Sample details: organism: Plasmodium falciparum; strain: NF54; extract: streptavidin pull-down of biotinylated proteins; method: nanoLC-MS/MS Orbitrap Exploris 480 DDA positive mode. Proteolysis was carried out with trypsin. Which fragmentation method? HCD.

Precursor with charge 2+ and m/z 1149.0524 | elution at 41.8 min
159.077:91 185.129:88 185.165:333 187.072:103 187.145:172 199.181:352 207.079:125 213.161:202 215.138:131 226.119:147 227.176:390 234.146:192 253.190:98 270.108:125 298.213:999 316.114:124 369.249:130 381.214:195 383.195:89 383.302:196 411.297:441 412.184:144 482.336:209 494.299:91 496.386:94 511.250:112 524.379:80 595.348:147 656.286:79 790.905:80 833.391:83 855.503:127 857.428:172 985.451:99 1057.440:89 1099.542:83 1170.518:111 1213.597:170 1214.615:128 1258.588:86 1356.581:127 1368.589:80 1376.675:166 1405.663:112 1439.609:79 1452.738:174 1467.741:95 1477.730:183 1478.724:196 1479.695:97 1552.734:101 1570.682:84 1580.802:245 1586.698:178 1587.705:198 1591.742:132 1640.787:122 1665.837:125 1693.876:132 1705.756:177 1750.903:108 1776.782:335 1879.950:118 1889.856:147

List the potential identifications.
LVEGEEYTYDNEFLTIFSK
How sure: confident

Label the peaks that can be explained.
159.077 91 ?
185.129 88 ?
185.165 333 a2
187.072 103 ?
187.145 172 ?
199.181 352 ?
207.079 125 ?
213.161 202 b2
215.138 131 ?
226.119 147 ?
227.176 390 ?
234.146 192 y2
253.190 98 ?
270.108 125 ?
298.213 999 ?
316.114 124 ?
369.249 130 ?
381.214 195 y3
383.195 89 ?
383.302 196 ?
411.297 441 ?
412.184 144 ?
482.336 209 ?
494.299 91 y4
496.386 94 ?
511.250 112 ?
524.379 80 ?
595.348 147 y5
656.286 79 ?
790.905 80 ?
833.391 83 ?
855.503 127 y7
857.428 172 ?
985.451 99 ?
1057.440 89 ?
1099.542 83 ?
1170.518 111 ?
1213.597 170 ?
1214.615 128 ?
1258.588 86 ?
1356.581 127 ?
1368.589 80 ?
1376.675 166 y11
1405.663 112 ?
1439.609 79 ?
1452.738 174 ?
1467.741 95 ?
1477.730 183 y12
1478.724 196 y12+i
1479.695 97 ?
1552.734 101 ?
1570.682 84 ?
1580.802 245 ?
1586.698 178 ?
1587.705 198 ?
1591.742 132 ?
1640.787 122 y13
1665.837 125 ?
1693.876 132 ?
1705.756 177 ?
1750.903 108 ?
1776.782 335 ?
1879.950 118 ?
1889.856 147 ?

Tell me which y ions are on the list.
y2, y3, y4, y5, y7, y11, y12 and y13.

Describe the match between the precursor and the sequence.
With a calculated m/z of 1149.0466, the error comes to +5.0 ppm.